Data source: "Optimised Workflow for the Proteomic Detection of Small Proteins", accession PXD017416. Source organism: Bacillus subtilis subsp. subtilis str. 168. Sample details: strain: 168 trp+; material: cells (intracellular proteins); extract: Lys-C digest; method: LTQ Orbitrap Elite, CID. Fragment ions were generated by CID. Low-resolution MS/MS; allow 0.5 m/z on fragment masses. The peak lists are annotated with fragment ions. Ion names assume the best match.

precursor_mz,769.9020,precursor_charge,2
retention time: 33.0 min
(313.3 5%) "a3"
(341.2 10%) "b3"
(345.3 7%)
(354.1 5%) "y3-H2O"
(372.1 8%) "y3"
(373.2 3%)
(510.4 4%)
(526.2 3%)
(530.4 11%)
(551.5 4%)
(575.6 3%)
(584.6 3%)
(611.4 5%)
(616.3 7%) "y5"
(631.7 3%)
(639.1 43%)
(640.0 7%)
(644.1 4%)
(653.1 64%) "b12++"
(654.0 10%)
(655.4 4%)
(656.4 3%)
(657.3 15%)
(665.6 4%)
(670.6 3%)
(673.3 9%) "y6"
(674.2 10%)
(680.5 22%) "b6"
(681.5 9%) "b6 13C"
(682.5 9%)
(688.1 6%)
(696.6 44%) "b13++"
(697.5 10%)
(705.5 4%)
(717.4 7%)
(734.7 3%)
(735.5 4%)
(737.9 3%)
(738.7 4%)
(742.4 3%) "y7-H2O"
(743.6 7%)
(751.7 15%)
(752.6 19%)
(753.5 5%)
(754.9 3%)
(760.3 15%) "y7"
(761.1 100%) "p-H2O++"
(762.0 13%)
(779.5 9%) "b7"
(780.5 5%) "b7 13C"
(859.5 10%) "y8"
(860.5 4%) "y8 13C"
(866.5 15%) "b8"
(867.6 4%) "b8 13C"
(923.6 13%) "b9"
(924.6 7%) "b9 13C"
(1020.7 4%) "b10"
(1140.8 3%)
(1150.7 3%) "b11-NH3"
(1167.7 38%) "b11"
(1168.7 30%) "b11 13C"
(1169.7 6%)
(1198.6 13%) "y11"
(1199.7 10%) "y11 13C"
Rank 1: RAIPLEVSGPFHSE - 99%
Chemical formula: C69H107N19O21; Intensity explained: 64%; Bond coverage: 9 of 13; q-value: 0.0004; Source protein: Malonyl CoA-acyl carrier protein transacylase (fabD, P71019); Protein positions: 190-203; Organism: Bacillus subtilis; Precursor neutral mass: 1537.789 Da; Order not shown by the fragments: R1-I3, P4-E6